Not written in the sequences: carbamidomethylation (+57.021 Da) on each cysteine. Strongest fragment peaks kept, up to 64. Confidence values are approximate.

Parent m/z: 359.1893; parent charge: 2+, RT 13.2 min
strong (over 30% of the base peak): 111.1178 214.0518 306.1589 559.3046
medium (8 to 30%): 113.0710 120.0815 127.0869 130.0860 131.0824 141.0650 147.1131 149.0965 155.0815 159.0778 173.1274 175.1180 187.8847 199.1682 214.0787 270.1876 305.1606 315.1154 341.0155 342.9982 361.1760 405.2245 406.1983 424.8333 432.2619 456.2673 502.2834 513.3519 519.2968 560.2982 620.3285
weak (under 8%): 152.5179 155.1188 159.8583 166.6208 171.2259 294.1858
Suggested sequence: GTGPVMR
How sure: 99%
Competing matches: n/a
Mods: none
Monoisotopic mass: 716.3639 Da
Share of listed intensity explained: 28%
Cleavages seen: 5 of 6
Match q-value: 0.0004
Neutral mass: 716.364 Da
Identified fragments: 131.0824: a2 | 141.0650: b2-H2O | 159.0778: b2 | 175.1180: y1 | 306.1589: y2 | 405.2245: y3 | 502.2834: y4 | 559.3046: y5

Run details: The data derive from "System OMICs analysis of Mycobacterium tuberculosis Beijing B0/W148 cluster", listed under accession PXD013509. Material from Mycobacterium tuberculosis was analysed. Sample conditions: material: cells; medium: Middlebrook 7H9 with OADC; extract: whole-cell lysate, in-gel trypsin digest. Protein digestion was performed with trypsin. The data come from Q Exactive.